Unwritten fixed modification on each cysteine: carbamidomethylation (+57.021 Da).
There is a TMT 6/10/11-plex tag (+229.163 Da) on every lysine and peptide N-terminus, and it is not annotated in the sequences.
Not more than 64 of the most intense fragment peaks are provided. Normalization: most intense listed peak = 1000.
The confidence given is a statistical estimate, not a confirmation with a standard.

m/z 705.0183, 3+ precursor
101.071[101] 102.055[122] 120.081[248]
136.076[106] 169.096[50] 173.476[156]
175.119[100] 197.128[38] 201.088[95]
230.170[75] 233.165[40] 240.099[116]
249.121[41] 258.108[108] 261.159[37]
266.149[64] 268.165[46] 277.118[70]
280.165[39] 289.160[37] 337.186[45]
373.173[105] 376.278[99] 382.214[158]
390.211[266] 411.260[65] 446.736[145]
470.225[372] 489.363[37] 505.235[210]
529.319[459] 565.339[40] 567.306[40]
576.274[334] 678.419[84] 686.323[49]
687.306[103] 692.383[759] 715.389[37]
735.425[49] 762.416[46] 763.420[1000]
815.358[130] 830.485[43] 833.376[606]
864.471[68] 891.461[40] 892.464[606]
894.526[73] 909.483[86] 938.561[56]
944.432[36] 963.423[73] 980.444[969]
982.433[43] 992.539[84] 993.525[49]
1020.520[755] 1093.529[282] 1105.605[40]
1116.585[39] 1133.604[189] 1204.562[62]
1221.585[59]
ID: ALDYAEQLFEQADTNR
Estimated probability: 99%
Modifications: only the fixed ones
Elemental formula: C89[13C]4H142N23[15N]O32
Theoretical neutral mass: 2112.0327 Da
Error: +0.2 ppm
Cleavages seen: 12 of 15
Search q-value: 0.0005
Organism: Chlamydomonas reinhardtii
Ion assignments:
mz,ion
101.071,Imm-Q
102.055,Imm-E
120.081,Imm-F
136.076,Imm-Y
175.119,y1+
201.088,internal AE
230.170,cleaved tag
233.165,internal LF-CO
240.099,internal EQ-H2O
249.121,internal FE-CO
258.108,internal EQ
261.159,internal LF
277.118,internal FE
289.160,y2+
390.211,y3+
505.235,y4+
529.319,b3+
576.274,y5+
686.323,y6-H2O+
687.306,y6-NH3+
692.383,b4+
735.425,a5+
763.420,b5+
815.358,y7-H2O+
833.376,y7+
864.471,a6+
892.464,b6+
963.423,y8-NH3+
980.444,y8+
1020.520,b7+
1093.529,y9+
1105.605,a8+
1116.585,b8-NH3+
1133.604,b8+
1204.562,y10-NH3+
1221.585,y10+

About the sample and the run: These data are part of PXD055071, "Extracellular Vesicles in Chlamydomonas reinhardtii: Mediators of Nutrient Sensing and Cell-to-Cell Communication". Taxonomy: Chlamydomonas reinhardtii. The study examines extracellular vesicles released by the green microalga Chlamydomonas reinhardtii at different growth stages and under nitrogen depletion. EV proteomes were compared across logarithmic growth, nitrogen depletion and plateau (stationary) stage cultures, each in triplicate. Experimental condition: material: extracellular vesicles from culture medium. Digestion of the proteins employed trypsin. The peptide ions were fragmented by HCD; the mass spectrometer was Orbitrap Fusion.